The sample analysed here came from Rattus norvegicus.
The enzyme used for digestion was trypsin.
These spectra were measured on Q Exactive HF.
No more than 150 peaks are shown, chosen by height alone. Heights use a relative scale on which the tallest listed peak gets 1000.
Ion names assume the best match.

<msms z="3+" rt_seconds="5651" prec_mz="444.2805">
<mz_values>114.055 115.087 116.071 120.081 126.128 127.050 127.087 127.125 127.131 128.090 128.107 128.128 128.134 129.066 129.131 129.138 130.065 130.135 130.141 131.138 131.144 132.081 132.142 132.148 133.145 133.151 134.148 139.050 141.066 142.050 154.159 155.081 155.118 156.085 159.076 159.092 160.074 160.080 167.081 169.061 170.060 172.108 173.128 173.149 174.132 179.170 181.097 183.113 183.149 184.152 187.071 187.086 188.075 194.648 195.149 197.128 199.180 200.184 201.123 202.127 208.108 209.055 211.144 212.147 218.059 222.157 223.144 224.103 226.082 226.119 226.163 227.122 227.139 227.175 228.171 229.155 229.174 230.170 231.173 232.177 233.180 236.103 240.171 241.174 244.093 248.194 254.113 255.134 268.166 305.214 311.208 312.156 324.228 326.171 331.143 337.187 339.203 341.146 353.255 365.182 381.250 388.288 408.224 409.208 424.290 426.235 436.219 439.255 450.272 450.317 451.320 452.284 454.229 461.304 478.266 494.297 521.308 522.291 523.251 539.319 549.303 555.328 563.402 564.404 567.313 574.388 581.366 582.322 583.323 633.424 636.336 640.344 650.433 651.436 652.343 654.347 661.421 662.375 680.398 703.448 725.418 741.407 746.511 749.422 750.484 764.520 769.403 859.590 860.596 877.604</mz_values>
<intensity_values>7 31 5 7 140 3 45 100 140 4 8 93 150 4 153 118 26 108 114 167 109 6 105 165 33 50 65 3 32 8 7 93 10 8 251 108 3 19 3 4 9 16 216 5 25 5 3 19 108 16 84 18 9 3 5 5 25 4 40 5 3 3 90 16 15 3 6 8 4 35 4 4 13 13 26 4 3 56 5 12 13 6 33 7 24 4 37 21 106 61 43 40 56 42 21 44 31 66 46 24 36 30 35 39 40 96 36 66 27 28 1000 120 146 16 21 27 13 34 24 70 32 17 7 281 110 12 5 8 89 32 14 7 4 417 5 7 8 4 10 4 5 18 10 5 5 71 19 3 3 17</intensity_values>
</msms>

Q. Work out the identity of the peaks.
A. 451.32 = y1, 226.16 = y1(2+), 564.40 = y2, 651.44 = y3, 764.52 = y4, 877.60 = y5, 187.07 = b2, 244.09 = b3, 341.15 = b4, 454.23 = b5, 567.31 = b6, 680.40 = b7, 633.42 = y3-18, 746.51 = y4-18, 859.59 = y5-18, 169.06 = b2-18, 226.08 = b3-18, 436.22 = b5-18, 549.30 = b6-18, 749.42 = b8-18, 159.08 = a2, 426.24 = a5, 539.32 = a6, 127.09 = int GP-28, 129.07 = int AG, 155.08 = int GP, 173.13 = int IS-28, 183.11 = int IS-18, 183.15 = int PL-28, 199.18 = int LL-28, 201.12 = int IS, 211.14 = int PL, 226.12 = int AGP, 227.18 = int LL, 268.17 = int GPL, 324.23 = int PLL, 339.20 = int AGPL, 381.25 = int GPLL, 305.21 = tag ion, 126.13 = tag reporter, 127.13 = tag reporter, 127.13 = tag reporter, 128.13 = tag reporter, 128.13 = tag reporter, 129.13 = tag reporter, 129.14 = tag reporter, 130.14 = tag reporter, 130.14 = tag reporter, 131.14 = tag reporter, 131.14 = tag reporter, 132.14 = tag reporter, 132.15 = tag reporter, 133.15 = tag reporter, 133.15 = tag reporter, 134.15 = tag reporter, 128.09 = int GP-28 M+1, 156.09 = int GP M+1, 160.08 = a2 M+1, 174.13 = int IS-28 M+1, 184.15 = int PL-28 M+1, 188.08 = b2 M+1, 200.18 = int LL-28 M+1, 202.13 = int IS M+1, 212.15 = int PL M+1, 227.12 = int AGP M+1

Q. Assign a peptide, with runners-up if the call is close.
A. DAGPLLISLK[TMTpro] (confidence 0.99)